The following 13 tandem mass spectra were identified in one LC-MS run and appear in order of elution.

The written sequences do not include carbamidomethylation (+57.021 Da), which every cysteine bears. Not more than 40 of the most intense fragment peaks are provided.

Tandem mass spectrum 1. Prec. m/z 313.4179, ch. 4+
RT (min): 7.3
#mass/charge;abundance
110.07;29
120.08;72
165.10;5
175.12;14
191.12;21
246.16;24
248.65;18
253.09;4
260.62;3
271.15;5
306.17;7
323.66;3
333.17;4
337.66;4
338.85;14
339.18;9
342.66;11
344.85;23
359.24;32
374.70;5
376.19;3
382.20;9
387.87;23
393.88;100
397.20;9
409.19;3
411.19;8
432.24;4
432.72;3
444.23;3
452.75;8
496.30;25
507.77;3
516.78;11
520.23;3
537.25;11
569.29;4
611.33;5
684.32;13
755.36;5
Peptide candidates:
1. AFQRHDHLAR 99%
Cleavages seen: 9 of 9
Matched peaks: y(1) (175.12) | y(2) (246.16) | y(3) (359.24) | y(4) (496.30) | y(4) 2+ (248.65) | y(5) (611.33) | y(5) 2+ (306.17) | y(6) 2+ (374.70) | y(7) 2+ (452.75) | y(8) 2+ (516.78) | y(8) 3+ (344.85) | y(9) 3+ (393.88) | b(6) (755.36) | y(7)-NH3 2+ (444.23) | y(8)-H2O 2+ (507.77) | a(2) (191.12) | HD internal (253.09) | RHD internal (409.19) | FQR internal (432.24) | QRHD internal (537.25) | FQRH internal (569.29) | imm. H (110.07) | imm. F (120.08)

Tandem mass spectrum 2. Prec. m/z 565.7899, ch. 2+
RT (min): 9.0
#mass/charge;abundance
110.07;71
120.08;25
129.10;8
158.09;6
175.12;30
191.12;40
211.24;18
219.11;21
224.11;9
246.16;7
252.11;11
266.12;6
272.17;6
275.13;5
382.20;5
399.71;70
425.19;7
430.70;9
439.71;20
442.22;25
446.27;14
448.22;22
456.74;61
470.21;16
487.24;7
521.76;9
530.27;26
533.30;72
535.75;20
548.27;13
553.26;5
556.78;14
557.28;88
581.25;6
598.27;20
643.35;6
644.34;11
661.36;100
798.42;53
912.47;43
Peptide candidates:
1. AFNHQSSLAR 99%
Cleavages seen: 8 of 9
Matched peaks: y(1) (175.12) | y(2) (246.16) | y(4) (446.27) | y(5) (533.30) | y(6) (661.36) | y(7) (798.42) | y(7) 2+ (399.71) | y(8) (912.47) | y(8) 2+ (456.74) | y(9) 2+ (530.27) | b(2) (219.11) | b(4) (470.21) | b(5) (598.27) | y(1)-NH3 (158.09) | y(6)-H2O (643.35) | y(6)-NH3 (644.34) | y(8)-NH3 2+ (448.22) | y(9)-NH3 2+ (521.76) | b(5)-NH3 (581.25) | a(2) (191.12) | a(4) (442.22) | precursor-H2O 2+ (556.78) | precursor-NH3 2+ (557.28) | NH-CO internal (224.11) | NH internal (252.11) | HQ internal (266.12) | imm. H (110.07) | imm. F (120.08)

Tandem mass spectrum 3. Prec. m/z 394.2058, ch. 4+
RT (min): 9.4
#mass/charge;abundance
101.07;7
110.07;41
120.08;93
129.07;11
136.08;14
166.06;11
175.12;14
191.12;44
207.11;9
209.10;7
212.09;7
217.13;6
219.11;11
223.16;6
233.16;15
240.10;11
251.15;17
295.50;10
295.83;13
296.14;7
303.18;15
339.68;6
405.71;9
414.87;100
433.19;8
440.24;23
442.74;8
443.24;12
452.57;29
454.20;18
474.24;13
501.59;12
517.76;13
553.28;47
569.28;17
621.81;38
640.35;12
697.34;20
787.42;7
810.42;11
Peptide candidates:
1. AFIHASHLQEHQR 99%
Cleavages seen: 12 of 12
Matched peaks: y(1) (175.12) | y(2) (303.18) | y(3) (440.24) | y(4) (569.28) | y(5) (697.34) | y(6) (810.42) | y(6) 2+ (405.71) | y(7) 2+ (474.24) | y(8) 2+ (517.76) | y(9) 2+ (553.28) | y(10) 2+ (621.81) | y(10) 3+ (414.87) | y(11) 3+ (452.57) | y(11) 4+ (339.68) | y(12) 3+ (501.59) | b(2) (219.11) | a(2) (191.12) | HA internal (209.10) | IH-CO internal (223.16) | IH internal (251.15) | HAS internal (296.14) | HASH internal (433.19) | imm. Q (101.07) | imm. H (110.07) | imm. F (120.08)

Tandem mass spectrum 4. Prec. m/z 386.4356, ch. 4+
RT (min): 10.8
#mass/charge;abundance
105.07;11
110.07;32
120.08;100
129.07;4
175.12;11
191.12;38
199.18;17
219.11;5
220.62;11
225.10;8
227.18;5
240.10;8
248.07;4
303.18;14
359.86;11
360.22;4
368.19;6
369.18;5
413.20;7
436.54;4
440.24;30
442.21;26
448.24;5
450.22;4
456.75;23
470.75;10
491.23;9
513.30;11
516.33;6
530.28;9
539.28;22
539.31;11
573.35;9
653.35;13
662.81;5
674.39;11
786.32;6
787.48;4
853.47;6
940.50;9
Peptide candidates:
1. AFSCHSSLNVHQR 99%
Cleavages seen: 11 of 12
Matched peaks: y(1) (175.12) | y(2) (303.18) | y(3) (440.24) | y(3) 2+ (220.62) | y(4) (539.31) | y(5) (653.35) | y(7) (853.47) | y(8) (940.50) | y(8) 2+ (470.75) | y(9) 2+ (539.28) | y(9) 3+ (359.86) | y(10) 3+ (413.20) | y(11) 2+ (662.81) | y(11) 3+ (442.21) | y(12) 3+ (491.23) | b(2) (219.11) | y(9)-H2O 2+ (530.28) | a(2) (191.12) | HS internal (225.10) | SC internal (248.07) | imm. H (110.07) | imm. F (120.08)

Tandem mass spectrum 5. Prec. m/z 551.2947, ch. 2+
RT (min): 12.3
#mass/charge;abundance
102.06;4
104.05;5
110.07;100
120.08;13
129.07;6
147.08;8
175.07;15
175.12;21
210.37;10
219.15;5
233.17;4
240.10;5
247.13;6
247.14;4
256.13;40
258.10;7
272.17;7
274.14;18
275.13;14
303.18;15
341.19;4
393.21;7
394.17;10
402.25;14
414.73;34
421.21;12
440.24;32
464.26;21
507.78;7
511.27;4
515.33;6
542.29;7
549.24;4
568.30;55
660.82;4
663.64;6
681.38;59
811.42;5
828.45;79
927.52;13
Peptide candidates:
1. SSVFLQHQR 99%
Cleavages seen: 8 of 8
Matched peaks: y(1) (175.12) | y(2) (303.18) | y(3) (440.24) | y(4) (568.30) | y(5) (681.38) | y(5) 2+ (341.19) | y(6) (828.45) | y(6) 2+ (414.73) | y(7) (927.52) | y(7) 2+ (464.26) | y(8) 2+ (507.78) | b(2) (175.07) | b(3) (274.14) | b(4) (421.21) | y(6)-NH3 (811.42) | b(3)-H2O (256.13) | a(2) (147.08) | a(4) (393.21) | precursor-H2O 2+ (542.29) | VF-CO internal (219.15) | VF internal (247.14) | imm. H (110.07) | imm. F (120.08)

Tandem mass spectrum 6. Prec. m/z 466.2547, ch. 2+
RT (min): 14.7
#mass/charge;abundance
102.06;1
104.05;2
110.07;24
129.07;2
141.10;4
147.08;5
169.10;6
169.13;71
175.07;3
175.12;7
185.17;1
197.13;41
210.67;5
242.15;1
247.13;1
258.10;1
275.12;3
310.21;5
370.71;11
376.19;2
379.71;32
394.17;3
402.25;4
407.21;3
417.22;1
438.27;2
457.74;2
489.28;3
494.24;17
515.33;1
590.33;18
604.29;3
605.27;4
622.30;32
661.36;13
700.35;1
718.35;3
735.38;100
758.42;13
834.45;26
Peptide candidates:
1. PVLQSTMR 99%
Cleavages seen: 6 of 7
Matched peaks: y(1) (175.12) | y(3) (407.21) | y(4) (494.24) | y(5) (622.30) | y(6) (735.38) | y(7) (834.45) | b(2) (197.13) | b(3) (310.21) | b(4) (438.27) | y(5)-H2O (604.29) | y(5)-NH3 (605.27) | y(6)-NH3 (718.35) | a(2) (169.13) | precursor-NH3 2+ (457.74) | LQ internal (242.15) | imm. M (104.05)

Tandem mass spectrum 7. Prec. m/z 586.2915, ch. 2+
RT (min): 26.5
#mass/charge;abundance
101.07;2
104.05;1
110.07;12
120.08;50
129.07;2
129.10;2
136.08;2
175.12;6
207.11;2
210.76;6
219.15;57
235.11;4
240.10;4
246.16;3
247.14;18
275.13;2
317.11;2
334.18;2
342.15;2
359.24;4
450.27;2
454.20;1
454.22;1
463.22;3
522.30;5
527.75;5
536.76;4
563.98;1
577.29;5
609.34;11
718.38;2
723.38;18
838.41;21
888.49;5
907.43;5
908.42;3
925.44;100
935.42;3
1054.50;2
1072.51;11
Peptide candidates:
1. VFSN[Deamidated]NSYLAR 99%
Cleavages seen: 9 of 9
Matched peaks: y(1) (175.12) | y(2) (246.16) | y(3) (359.24) | y(4) (522.30) | y(5) (609.34) | y(6) (723.38) | y(7) (838.41) | y(8) (925.44) | y(8) 2+ (463.22) | y(9) (1072.51) | y(9) 2+ (536.76) | b(2) (247.14) | b(3) (334.18) | y(8)-H2O (907.43) | y(8)-H2O 2+ (454.22) | y(9)-H2O (1054.50) | y(9)-H2O 2+ (527.75) | b(8)-H2O (908.42) | a(2) (219.15) | precursor-H2O 2+ (577.29) | FS-CO internal (207.11) | FS internal (235.11) | SN[Deamidated]N internal (317.11) | imm. F (120.08) | imm. Y (136.08)

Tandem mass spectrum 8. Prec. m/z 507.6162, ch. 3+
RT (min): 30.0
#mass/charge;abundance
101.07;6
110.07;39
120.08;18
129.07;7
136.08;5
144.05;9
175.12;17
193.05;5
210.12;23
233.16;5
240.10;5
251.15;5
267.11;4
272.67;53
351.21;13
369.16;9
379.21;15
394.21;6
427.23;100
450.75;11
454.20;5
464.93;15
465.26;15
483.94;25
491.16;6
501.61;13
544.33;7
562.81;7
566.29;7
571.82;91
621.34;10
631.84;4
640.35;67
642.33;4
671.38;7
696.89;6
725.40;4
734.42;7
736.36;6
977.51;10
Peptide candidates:
1. AGLHELIQDAAARR 99%
Cleavages seen: 8 of 13
Matched peaks: y(1) (175.12) | y(5) (544.33) | y(5) 2+ (272.67) | y(7) 2+ (394.21) | y(8) 2+ (450.75) | y(10) 2+ (571.82) | y(11) 2+ (640.35) | y(11) 3+ (427.23) | y(12) 2+ (696.89) | y(12) 3+ (464.93) | y(13) 2+ (725.40) | y(13) 3+ (483.94) | b(2) (129.07) | b(4) (379.21) | b(6) (621.34) | b(7) (734.42) | b(9) (977.51) | y(6)-NH3 (642.33) | y(10)-H2O 2+ (562.81) | y(11)-NH3 2+ (631.84) | a(2) (101.07) | a(4) (351.21) | precursor-H2O 3+ (501.61) | LH internal (251.15) | HE internal (267.11) | imm. H (110.07) | y(12) 3+ isotope (465.26)

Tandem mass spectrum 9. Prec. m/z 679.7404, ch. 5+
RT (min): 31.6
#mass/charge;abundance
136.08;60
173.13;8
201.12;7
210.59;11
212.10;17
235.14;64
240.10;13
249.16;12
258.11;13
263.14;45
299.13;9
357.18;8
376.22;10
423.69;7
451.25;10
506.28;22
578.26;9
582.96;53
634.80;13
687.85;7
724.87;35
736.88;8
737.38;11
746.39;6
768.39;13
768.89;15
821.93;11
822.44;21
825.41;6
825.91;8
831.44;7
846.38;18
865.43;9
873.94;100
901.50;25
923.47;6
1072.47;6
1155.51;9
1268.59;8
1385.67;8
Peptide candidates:
1. VYLYSSHPGQSDLTVPNSPPTHDPGLQPHPR via the M+1 peak 90%
Cleavages seen: 9 of 30
Matched peaks: y(4) (506.28) | y(8) (901.50) | y(8) 2+ (451.25) | y(13) 2+ (724.87) | y(14) 2+ (768.39) | y(15) 2+ (825.41) | y(16) 2+ (873.94) | y(16) 3+ (582.96) | y(17) 2+ (923.47) | b(2) (263.14) | b(3) (376.22) | y(16)-NH3 2+ (865.43) | a(2) (235.14) | TV-CO internal (173.13) | TV internal (201.12) | PN internal (212.10) | PNS internal (299.13) | imm. Y (136.08) | y(14) 2+ isotope (768.89) | y(15) 2+ isotope (825.91)

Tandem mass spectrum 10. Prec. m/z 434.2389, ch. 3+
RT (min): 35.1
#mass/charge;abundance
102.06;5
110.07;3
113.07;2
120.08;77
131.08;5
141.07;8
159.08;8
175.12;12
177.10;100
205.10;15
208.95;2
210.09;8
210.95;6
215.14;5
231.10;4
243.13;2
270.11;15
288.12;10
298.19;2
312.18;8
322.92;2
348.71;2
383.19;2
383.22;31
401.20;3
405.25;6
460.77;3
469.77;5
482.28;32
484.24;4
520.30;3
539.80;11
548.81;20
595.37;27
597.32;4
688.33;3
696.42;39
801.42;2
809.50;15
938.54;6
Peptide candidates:
1. GFGTELTLVAHR 99%
Cleavages seen: 10 of 11
Matched peaks: y(1) (175.12) | y(2) (312.18) | y(3) (383.22) | y(4) (482.28) | y(5) (595.37) | y(5) 2+ (298.19) | y(6) (696.42) | y(6) 2+ (348.71) | y(7) (809.50) | y(7) 2+ (405.25) | y(8) (938.54) | y(8) 2+ (469.77) | y(9) 2+ (520.30) | y(10) 2+ (548.81) | b(2) (205.10) | y(8)-H2O 2+ (460.77) | y(10)-H2O 2+ (539.80) | b(7)-H2O (688.33) | b(8)-H2O (801.42) | a(2) (177.10) | GT-CO internal (131.08) | GT-H2O internal (141.07) | GT internal (159.08) | LT internal (215.14) | TE internal (231.10) | EL internal (243.13) | GTE-H2O internal (270.11) | GTE internal (288.12) | GTEL internal (401.20) | imm. E (102.06) | imm. H (110.07) | imm. F (120.08)

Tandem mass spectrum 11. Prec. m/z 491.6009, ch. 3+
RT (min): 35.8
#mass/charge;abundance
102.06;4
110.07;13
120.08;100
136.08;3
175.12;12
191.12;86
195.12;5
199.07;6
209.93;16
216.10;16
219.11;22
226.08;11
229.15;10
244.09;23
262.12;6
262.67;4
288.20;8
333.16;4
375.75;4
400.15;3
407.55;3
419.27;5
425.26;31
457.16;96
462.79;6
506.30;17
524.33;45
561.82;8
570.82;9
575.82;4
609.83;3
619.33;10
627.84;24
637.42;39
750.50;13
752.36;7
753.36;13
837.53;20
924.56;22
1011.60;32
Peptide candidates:
1. AFNESSSLIVHLR 99%
Cleavages seen: 11 of 12
Matched peaks: y(1) (175.12) | y(2) (288.20) | y(3) (425.26) | y(4) (524.33) | y(4) 2+ (262.67) | y(5) (637.42) | y(6) (750.50) | y(6) 2+ (375.75) | y(7) (837.53) | y(7) 2+ (419.27) | y(8) (924.56) | y(8) 2+ (462.79) | y(9) (1011.60) | y(9) 2+ (506.30) | y(10) 2+ (570.82) | y(11) 2+ (627.84) | b(2) (219.11) | b(3) (333.16) | y(10)-H2O 2+ (561.82) | y(11)-NH3 2+ (619.33) | a(2) (191.12) | NE-CO internal (216.10) | NE-H2O internal (226.08) | NE internal (244.09) | FN internal (262.12) | imm. E (102.06) | imm. H (110.07) | imm. F (120.08)

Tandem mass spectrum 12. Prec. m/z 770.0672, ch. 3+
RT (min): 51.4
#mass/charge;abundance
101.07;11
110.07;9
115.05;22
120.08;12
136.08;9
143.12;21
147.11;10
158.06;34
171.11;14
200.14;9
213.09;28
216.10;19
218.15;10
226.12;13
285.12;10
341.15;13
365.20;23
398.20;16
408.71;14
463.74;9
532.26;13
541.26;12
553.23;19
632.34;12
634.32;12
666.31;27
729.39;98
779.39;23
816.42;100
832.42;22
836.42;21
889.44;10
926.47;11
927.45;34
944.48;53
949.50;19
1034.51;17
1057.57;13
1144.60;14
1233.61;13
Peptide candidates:
1. GLPDPQDIISQSLQSPSQQAAK 99%
Cleavages seen: 11 of 21
Matched peaks: y(1) (147.11) | y(2) (218.15) | y(6) (632.34) | y(7) (729.39) | y(7) 2+ (365.20) | y(8) (816.42) | y(8) 2+ (408.71) | y(9) (944.48) | y(10) (1057.57) | y(11) (1144.60) | b(2) (171.11) | b(8) (836.42) | b(9) (949.50) | y(2)-H2O (200.14) | y(9)-H2O (926.47) | y(9)-NH3 (927.45) | y(9)-H2O 2+ (463.74) | b(12)-H2O (1233.61) | a(2) (143.12) | PD internal (213.09) | SQ internal (216.10) | PQ internal (226.12) | DPQ internal (341.15) | PDPQD internal (553.23) | PDPQDI internal (666.31) | imm. Q (101.07)

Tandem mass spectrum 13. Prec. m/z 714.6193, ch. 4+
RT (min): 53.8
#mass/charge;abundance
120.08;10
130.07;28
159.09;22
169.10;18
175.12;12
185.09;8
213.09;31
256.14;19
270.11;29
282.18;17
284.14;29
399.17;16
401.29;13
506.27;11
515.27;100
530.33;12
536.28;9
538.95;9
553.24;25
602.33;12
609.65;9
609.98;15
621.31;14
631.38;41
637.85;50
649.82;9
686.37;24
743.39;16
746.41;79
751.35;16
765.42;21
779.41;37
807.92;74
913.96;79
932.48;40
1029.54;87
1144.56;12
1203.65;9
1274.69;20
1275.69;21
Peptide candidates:
1. PALISHLERGEAPWGPDPWDTEILR 99%
Cleavages seen: 15 of 24
Matched peaks: y(1) (175.12) | y(3) (401.29) | y(4) (530.33) | y(5) (631.38) | y(6) (746.41) | y(7) (932.48) | y(8) (1029.54) | y(8) 2+ (515.27) | y(9) (1144.56) | y(10) 2+ (621.31) | y(11) 2+ (649.82) | b(2) (169.10) | b(3) (282.18) | b(11) (1203.65) | b(11) 2+ (602.33) | b(12) (1274.69) | b(12) 2+ (637.85) | b(13) 2+ (686.37) | b(14) 2+ (779.41) | b(15) 2+ (807.92) | b(15) 3+ (538.95) | b(17) 2+ (913.96) | b(17) 3+ (609.65) | y(8)-H2O 2+ (506.27) | PD-CO internal (185.09) | PD internal (213.09) | PW-CO internal (256.14) | GPD internal (270.11) | PW internal (284.14) | DPW internal (399.17) | PWGPD internal (553.24) | imm. W (159.09) | b(17) 3+ isotope (609.98) | b(12) isotope (1275.69)

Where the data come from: Sample from Homo sapiens. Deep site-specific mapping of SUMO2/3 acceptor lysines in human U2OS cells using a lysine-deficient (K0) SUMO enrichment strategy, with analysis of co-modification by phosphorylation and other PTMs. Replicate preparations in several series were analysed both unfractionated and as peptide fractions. Peptides were produced with trypsin as the protease. Fragmentation was carried out by HCD.